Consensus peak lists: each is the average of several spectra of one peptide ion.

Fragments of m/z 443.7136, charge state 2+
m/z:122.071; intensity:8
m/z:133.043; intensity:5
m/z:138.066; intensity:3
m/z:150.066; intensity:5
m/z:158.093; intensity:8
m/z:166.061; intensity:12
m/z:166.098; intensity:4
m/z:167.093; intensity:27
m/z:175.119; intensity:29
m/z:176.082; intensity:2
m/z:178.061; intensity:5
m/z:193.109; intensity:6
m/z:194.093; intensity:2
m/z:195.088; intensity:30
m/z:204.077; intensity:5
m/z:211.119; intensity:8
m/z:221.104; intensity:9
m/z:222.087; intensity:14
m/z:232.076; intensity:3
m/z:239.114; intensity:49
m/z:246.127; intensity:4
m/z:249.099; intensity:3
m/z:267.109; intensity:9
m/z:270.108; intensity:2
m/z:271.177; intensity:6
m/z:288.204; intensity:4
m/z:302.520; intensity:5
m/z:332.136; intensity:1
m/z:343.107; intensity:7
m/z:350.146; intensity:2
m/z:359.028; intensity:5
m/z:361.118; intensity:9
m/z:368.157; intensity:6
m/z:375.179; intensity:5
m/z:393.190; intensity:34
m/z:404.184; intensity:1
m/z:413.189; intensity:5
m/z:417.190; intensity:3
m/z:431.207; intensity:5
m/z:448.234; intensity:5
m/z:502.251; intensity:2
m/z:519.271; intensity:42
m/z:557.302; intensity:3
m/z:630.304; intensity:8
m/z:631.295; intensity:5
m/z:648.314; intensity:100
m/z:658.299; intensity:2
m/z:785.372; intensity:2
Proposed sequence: THEAC(cam)IR
P(correct): 0.99
Modified residues: carbamidomethylation on C5
Formula: C35H59N13O12S
Calculated monoisotopic mass: 885.4127 Da
Cleavages seen: 6 of 6
Order not fixed by the main ion series: none
Peaks accounted for:
- 648.314: y5
- 239.114: b2
- 519.271: y4
- 393.190: y6²⁺
- 175.119: y1
- 267.109: internal-HE
- 221.104: b2-H2O
- 361.118: internal-EAC(cam)
- 211.119: a2
- 630.304: y5-H2O
- 158.093: y1-NH3
- 343.107: internal-EAC(cam)-H2O
- 368.157: b3
- 271.177: y2-NH3
- 448.234: y3
- 204.077: internal-AC(cam)-CO
- 431.207: y3-NH3
- 133.043: imm. C(cam)
- 288.204: y2
- 232.076: internal-AC(cam)
- 249.099: internal-HE-H2O
- 785.372: y6
- 350.146: b3-H2O

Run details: Taxon: Escherichia coli. Fragmentation by HCD.